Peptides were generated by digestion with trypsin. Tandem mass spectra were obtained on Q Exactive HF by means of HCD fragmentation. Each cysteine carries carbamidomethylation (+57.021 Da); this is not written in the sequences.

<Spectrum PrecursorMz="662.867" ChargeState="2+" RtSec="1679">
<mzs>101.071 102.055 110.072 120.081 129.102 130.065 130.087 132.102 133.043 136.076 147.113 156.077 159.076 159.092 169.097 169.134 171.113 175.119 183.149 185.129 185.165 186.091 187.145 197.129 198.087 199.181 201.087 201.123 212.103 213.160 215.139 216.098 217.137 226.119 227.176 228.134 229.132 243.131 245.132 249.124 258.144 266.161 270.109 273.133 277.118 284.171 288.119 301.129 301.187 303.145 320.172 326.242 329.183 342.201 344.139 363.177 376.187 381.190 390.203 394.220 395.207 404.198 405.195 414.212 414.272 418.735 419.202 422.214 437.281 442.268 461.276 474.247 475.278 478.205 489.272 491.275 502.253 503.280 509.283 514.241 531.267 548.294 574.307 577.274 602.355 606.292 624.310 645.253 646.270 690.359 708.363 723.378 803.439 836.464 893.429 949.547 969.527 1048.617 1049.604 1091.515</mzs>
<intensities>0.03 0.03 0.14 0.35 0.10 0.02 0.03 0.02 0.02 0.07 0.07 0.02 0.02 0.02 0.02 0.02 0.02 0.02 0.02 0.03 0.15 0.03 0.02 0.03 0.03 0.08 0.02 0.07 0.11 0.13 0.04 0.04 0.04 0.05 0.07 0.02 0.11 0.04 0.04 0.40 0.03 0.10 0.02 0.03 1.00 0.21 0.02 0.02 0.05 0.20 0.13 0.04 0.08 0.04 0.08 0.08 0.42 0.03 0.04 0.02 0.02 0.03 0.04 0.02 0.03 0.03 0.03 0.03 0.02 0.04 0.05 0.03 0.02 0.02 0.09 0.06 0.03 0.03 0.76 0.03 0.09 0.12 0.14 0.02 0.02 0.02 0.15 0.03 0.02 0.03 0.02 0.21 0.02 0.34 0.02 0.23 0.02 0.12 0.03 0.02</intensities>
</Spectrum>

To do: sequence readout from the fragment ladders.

A precursor at m/z 662.867 with charge 2+ means a neutral mass of 1323.719 Da.

y fragments, read from the C-terminus, starting with one water and one proton (19.018):
y1 147.113: +128.095 = K
y2 284.171: +137.058 = H
y4 509.283: +225.112 = a gap that may be P + Q (this step gives no order)
y5 624.310: +115.027 = D
y6 723.378: +99.068 = V
y7 836.464: +113.086 = L/I
y8 949.547: +113.083 = L/I
y9 1048.617: +99.070 = V
Gap between the last y ion and the whole peptide (MH+): 276.11 = a gap that may be E + F (this step gives no order)

From a start of one proton (1.007), the b ions read from the N-terminal end:
b2 277.118: +276.111 = a gap that may be E + F (this step gives no order)
b3 376.187: +99.069 = V
b4 489.272: +113.085 = L/I
b5 602.355: +113.083 = L/I

What the steps support is [276.111]VLLVD[225.112]HK; they leave the rest open. I and L are not distinguished.

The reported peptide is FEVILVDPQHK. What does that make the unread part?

Gap 276.111 -> FE (276.111)
Gap 225.112 -> PQ (225.111)
Whole peptide: calculated 1323.719 Da, measured 1323.719.

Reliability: very strong
Fragment assignments: 101.07 -> Imm-Q, 102.06 -> Imm-E, 110.07 -> Imm-H, 120.08 -> Imm-F, 129.10 -> y1-H2O+, 130.09 -> y1-NH3+, 147.11 -> y1+, 185.17 -> int VI-CO, 199.18 -> int IL-CO, 213.16 -> int VI, 226.12 -> int PQ, 227.18 -> int IL, 249.12 -> a2+, 266.16 -> y2-H2O+, 277.12 -> b2+, 284.17 -> y2+, 326.24 -> int VIL, 342.20 -> int EVI, 363.18 -> int PQH, 376.19 -> b3+, 394.22 -> y3-H2O+, 395.21 -> y3-NH3+, 418.74 -> y7++, 461.28 -> a4+, 475.28 -> y8++, 478.21 -> int DPQH, 489.27 -> b4+, 491.28 -> y4-H2O+, 509.28 -> y4+, 602.36 -> b5+, 624.31 -> y5+, 723.38 -> y6+, 836.46 -> y7+, 949.55 -> y8+, 1048.62 -> y9+